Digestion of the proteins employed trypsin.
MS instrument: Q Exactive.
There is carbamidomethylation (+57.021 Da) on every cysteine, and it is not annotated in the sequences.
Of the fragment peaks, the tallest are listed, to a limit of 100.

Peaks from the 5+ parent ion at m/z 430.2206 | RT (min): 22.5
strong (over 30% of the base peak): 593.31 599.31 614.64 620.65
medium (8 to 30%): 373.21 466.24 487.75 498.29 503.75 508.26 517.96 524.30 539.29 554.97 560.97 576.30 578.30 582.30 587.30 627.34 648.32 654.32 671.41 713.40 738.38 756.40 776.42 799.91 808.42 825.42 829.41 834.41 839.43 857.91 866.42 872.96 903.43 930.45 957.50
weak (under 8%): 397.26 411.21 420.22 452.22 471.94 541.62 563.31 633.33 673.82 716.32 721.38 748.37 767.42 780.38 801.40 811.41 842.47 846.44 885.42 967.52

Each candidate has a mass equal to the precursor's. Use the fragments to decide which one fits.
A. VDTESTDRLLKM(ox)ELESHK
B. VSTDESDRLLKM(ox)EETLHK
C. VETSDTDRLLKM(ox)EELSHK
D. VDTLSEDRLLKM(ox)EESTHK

Choice B, VSTDESDRLLKM(ox)EETLHK. The b and y ion matches total 2 for A, 13 for B, 2 for C and 1 for D.

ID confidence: 0.99
Interpreted peaks:
397.26: y(3)
627.34: y(5)
756.40: y(6)
903.43: y(7)
452.22: y(7)²⁺
471.94: y(11)³⁺
808.42: y(13)²⁺
539.29: y(13)³⁺
872.96: y(14)²⁺
582.30: y(14)³⁺
930.45: y(15)²⁺
620.65: y(15)³⁺
654.32: y(16)³⁺
738.38: y(6)-H2O
839.43: y(7)-CH4SO
885.42: y(7)-H2O
420.22: y(7)-CH4SO²⁺
799.91: y(13)-NH3²⁺